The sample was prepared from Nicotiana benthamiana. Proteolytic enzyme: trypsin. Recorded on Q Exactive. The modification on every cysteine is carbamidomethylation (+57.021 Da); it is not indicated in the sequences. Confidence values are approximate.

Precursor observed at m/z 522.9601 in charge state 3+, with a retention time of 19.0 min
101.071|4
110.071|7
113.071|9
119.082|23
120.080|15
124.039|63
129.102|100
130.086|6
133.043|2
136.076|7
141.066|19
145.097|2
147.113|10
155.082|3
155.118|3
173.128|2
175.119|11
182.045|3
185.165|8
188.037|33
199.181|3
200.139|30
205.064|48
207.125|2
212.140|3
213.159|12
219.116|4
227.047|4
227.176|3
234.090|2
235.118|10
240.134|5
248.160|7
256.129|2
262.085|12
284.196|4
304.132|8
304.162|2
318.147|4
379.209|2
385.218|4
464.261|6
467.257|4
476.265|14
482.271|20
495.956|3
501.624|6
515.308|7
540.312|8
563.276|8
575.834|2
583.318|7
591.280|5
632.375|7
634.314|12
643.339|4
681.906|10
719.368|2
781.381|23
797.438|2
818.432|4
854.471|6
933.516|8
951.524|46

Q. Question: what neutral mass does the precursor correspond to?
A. Mass (neutral) 1565.858 Da, computed as (m/z − 1.00728) × 3.

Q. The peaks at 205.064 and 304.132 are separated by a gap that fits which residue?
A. Gap 99.068: valine (V), residue mass 99.068.

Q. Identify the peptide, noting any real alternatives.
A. GM[Oxidation]VLAKPGTITPHTK
Conf.: high, 99%
Next best: nothing close

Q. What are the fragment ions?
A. 129.102 = y1-H2O; 205.064 = b2; 951.524 = y9; 482.271 = y4; 141.066 = b2-CH4SO; 476.265 = y9²⁺; 681.906 = y13²⁺; 147.113 = y1; 540.312 = y10²⁺; 933.516 = y9-H2O; 304.132 = b3; 248.160 = y2; 110.071 = Imm-H; 632.375 = y12²⁺; 583.318 = y5; 464.261 = y4-H2O; 501.624 = precursor-CH4SO³⁺; 854.471 = y8; 130.086 = y1-NH3; 240.134 = b3-CH4SO; 467.257 = y9-H2O²⁺; 385.218 = y3; 284.196 = int(VLA); 575.834 = y11²⁺; 256.129 = int(PGT)

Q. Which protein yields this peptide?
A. Elongation factor TuA, chloroplastic (TUFA, Q40450, Nicotiana sylvestris), residues 369 to 383; the same sequence is also encoded elsewhere (other genes: 3).

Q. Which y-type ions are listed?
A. y1, y2, y3, y4, y5, y8, y9, y10, y11, y12 and y13.

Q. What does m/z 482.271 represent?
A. Peak at m/z 482.271, assigned y4: the last 4 residues (PHTK), charge 1+.

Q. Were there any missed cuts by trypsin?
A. None.